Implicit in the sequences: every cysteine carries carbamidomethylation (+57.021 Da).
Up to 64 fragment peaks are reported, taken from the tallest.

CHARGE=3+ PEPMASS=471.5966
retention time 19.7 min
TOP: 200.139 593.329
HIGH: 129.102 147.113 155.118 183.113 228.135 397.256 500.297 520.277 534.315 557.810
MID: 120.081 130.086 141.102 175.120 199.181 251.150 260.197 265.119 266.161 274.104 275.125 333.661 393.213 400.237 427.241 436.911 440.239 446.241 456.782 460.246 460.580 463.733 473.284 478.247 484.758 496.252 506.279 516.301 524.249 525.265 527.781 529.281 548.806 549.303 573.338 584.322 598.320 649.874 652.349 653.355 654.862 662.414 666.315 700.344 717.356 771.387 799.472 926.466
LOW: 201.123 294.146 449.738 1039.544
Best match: NLADSLHKHHLK (prob. 99%)
Mods: none | Chemical formula: C62H101N21O17 | Precursor error: -0.3 ppm | Explained intensity: 65% | Cleavages seen: 11 of 11 | Source protein: Si:ch1073-126c3.2 (si:ch1073-126c3.2, A0A8P4G905) | Taxon: Dicentrarchus labrax
Labelled peaks: 147.113 y1+ +K, 260.197 y2+ +L, 397.256 y3+ +H, 534.315 y4+ +H, 662.414 y5+ +K, 799.472 y6+ +H, 400.237 y6++, 456.782 y7++ +L, 500.297 y8++ +S, 557.810 y9++ +D, 593.329 y10++ +A, 649.874 y11++ +L, 228.135 b2+ +NL, 440.239 b8++, 129.102 y1-H2O+, 130.086 y1-NH3+, 516.301 y4-H2O+, 548.806 y9-H2O++, 584.322 y10-H2O++, 200.139 a2+, 183.113 int. SL-H2O, 201.123 int. SL, 251.150 int. LH, 266.161 int. HK, 274.104 int. ADS, 275.125 int. HH, 549.303 y9-H2O++ isotope

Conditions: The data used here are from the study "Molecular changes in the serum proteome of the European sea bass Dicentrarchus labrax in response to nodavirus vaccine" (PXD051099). Sampled organism(s): Dicentrarchus labrax. Recorded for this sample: material: blood serum. The peptides come from proteins digested with trypsin. Instrument | Orbitrap Exploris 480.